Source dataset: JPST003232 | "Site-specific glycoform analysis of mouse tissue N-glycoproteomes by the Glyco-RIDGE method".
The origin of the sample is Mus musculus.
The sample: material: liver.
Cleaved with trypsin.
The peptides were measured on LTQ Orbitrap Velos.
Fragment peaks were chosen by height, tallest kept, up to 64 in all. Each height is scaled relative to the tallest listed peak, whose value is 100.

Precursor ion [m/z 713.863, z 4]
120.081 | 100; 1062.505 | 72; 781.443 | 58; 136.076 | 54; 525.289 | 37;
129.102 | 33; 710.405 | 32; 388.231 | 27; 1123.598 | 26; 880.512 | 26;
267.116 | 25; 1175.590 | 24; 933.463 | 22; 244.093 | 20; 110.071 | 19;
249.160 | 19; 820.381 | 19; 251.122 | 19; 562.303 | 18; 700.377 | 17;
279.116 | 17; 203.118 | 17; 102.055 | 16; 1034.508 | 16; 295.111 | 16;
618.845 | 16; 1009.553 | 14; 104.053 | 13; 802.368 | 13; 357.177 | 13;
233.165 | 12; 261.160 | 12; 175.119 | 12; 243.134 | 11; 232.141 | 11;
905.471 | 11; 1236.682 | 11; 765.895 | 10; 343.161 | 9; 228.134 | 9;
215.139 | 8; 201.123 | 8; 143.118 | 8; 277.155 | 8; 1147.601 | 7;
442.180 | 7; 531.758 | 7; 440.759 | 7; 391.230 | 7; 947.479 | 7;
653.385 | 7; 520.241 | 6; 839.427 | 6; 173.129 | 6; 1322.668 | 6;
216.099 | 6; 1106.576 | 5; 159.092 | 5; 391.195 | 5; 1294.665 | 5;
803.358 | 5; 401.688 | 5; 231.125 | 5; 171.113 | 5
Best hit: DGTTRTTSLELFMYLNEVAGKHGVGR 99%
Elemental formula: C123H198N36O40S
Calculated monoisotopic mass: 2851.4287 Da
Matched intensity: 94%
Order not shown by the fragments: D1-S8, G23-V24
Explained peaks: 175.119 = y(1)+ +R, 232.141 = y(2)+ +G, 388.231 = y(4)+ +GV, 525.289 = y(5)+ +H, 653.385 = y(6)+ +K, 710.405 = y(7)+ +G, 781.443 = y(8)+ +A, 391.230 = y(8)++, 880.512 = y(9)+ +V, 440.759 = y(9)++, 1009.553 = y(10)+ +E, 1123.598 = y(11)+ +N, 562.303 = y(11)++, 1236.682 = y(12)+ +L, 618.845 = y(12)++, 700.377 = y(13)++ +Y, 765.895 = y(14)++ +M, 839.427 = y(15)++ +F, 820.381 = b(8)+, 933.463 = b(9)+ +L, 1062.505 = b(10)+ +E, 531.758 = b(10)++, 1175.590 = b(11)+ +L, 1322.668 = b(12)+ +F, 1106.576 = y(11)-NH3+, 802.368 = b(8)-H2O+, 803.358 = b(8)-NH3+, 401.688 = b(8)-H2O++, 905.471 = a(9)+, 1034.508 = a(10)+, 1147.601 = a(11)+, 1294.665 = a(12)+, 143.118 = internal-VA-CO, 171.113 = internal-VA, 173.129 = internal-SL-CO, 201.123 = internal-SL, 215.139 = internal-LE-CO, 216.099 = internal-NE-CO, 228.134 = internal-LN, 233.165 = internal-LF-CO, 243.134 = internal-LE, 244.093 = internal-NE, 249.160 = internal-YL-CO, 251.122 = internal-FM-CO, 261.160 = internal-LF, 267.116 = internal-MY-CO, 277.155 = internal-YL, 279.116 = internal-FM, 295.111 = internal-MY, 343.161 = internal-NEV, 357.177 = internal-LNE, 391.195 = internal-YLN, 442.180 = internal-FMY, 520.241 = internal-YLNE, 102.055 = immonium E, 104.053 = immonium M, 110.071 = immonium H, 120.081 = immonium F, 136.076 = immonium Y